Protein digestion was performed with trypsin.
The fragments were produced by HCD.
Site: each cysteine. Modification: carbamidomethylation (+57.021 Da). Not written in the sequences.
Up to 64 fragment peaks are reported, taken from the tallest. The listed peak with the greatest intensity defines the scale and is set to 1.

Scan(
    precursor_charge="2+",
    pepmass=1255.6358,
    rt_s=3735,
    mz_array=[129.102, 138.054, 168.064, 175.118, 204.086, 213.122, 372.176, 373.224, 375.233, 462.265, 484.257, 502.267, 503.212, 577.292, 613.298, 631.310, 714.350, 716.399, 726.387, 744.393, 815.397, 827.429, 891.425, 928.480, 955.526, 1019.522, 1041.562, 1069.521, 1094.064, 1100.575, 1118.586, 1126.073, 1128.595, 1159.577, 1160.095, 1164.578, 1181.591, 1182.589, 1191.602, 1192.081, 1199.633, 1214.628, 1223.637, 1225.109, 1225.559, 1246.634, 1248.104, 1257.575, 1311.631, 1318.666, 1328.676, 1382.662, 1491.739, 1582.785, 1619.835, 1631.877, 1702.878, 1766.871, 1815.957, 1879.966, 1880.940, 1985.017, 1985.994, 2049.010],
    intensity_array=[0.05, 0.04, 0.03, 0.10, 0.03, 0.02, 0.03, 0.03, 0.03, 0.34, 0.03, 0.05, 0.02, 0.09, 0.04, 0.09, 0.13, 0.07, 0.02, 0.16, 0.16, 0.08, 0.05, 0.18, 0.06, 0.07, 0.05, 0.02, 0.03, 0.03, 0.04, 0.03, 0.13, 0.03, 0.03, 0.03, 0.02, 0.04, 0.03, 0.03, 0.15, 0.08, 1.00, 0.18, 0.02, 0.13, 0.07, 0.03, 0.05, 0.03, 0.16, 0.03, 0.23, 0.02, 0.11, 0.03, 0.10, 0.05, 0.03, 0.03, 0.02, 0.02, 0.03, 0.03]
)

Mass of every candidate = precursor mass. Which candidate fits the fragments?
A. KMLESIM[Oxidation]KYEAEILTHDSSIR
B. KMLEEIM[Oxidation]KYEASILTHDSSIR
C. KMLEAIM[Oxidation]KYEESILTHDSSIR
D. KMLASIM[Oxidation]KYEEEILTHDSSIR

Final answer: B, KMLEEIM[Oxidation]KYEASILTHDSSIR.

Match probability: 99%
Fragment ions: 1223.637 precursor-64^2, 462.265 y4, 1491.739 y13, 928.480 y8, 815.397 y7, 744.393 b6, 1328.676 y12, 1199.633 y11, 714.350 y6, 1128.595 y10, 1246.634 precursor-18^2, 1619.835 y14, 1702.878 y15-64, 175.118 y1, 577.292 y5, 631.310 b5, 827.429 b7-64, 1019.522 b8, 716.399 a6, 955.526 b8-64, 1041.562 y9, 1311.631 b10, 1766.871 y15, 502.267 b4, 891.425 b7, 1182.589 b9, 1118.586 b9-64, 613.298 b5-18, 1815.957 y16-64, 372.176 int LEE, 1126.073 y19^2, 1159.577 b20-18^2, 1382.662 b11, 1318.666 b11-64, 1094.064 y19-64^2, 2049.010 b17, 484.257 b4-18, 375.233 y3, 1879.966 y16, 373.224 b3, 1164.578 b9-18, 503.212 int MLEE, 726.387 b6-18, 1069.521 y18^2, 1582.785 b13